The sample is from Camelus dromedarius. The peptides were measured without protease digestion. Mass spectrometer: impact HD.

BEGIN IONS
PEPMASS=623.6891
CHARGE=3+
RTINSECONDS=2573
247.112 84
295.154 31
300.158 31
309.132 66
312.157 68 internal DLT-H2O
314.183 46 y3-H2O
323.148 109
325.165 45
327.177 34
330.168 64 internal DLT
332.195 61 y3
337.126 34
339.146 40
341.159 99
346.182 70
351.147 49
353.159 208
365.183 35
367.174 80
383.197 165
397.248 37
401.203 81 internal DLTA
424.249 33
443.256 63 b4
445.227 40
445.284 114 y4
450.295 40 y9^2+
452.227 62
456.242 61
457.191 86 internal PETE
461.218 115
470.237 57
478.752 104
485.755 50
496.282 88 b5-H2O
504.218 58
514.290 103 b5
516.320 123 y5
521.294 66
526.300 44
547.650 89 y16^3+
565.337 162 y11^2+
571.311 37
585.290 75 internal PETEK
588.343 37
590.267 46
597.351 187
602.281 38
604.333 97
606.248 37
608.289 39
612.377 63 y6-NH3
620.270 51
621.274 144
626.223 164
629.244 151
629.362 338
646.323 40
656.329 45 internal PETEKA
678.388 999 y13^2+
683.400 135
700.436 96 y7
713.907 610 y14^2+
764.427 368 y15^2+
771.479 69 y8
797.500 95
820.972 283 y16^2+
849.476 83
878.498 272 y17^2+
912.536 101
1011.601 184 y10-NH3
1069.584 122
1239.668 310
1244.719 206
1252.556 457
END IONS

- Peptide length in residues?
  Its length is 18 residues.

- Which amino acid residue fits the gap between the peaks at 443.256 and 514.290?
  The gap amounts to 71.034; the matching residue is alanine (A) at residue mass 71.037.

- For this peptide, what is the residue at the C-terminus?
  Lysine [K].

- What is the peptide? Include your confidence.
  IDLTAPETEKAALAIQGK, probability 99%